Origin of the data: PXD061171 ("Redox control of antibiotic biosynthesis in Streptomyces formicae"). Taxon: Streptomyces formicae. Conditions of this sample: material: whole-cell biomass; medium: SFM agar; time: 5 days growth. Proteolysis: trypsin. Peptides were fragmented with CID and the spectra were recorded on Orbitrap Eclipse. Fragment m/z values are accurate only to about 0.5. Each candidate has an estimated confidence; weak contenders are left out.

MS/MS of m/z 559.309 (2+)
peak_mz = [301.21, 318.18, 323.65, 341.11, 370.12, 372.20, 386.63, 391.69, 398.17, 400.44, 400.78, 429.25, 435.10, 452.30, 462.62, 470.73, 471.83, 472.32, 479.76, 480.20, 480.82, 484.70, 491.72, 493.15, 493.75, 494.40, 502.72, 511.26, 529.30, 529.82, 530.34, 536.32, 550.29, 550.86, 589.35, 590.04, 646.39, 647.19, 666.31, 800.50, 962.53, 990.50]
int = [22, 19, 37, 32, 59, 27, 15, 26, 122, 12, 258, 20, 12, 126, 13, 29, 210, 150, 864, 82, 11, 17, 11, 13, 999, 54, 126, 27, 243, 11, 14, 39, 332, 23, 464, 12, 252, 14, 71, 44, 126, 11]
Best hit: [TMTpro]-FHGPGWL
Probability: 99%
Lower-ranked matches: none close
Modified residues: a TMTpro tag on the N-terminus
Theoretical neutral mass: 1116.6041 Da
Backbone bonds with an ion: 6 of 6
Precursor neutral mass: 1116.603 Da
Fragment assignments: 301.21 y2-NH3+, 318.18 y2+, 372.20 b4++, 400.78 b5++, 452.30 b1+, 472.32 y4+, 493.75 b6++, 511.26 y5-H2O+, 529.30 y5+, 550.29 parent-H2O++, 589.35 b2+, 646.39 b3+, 666.31 y6+, 800.50 b5+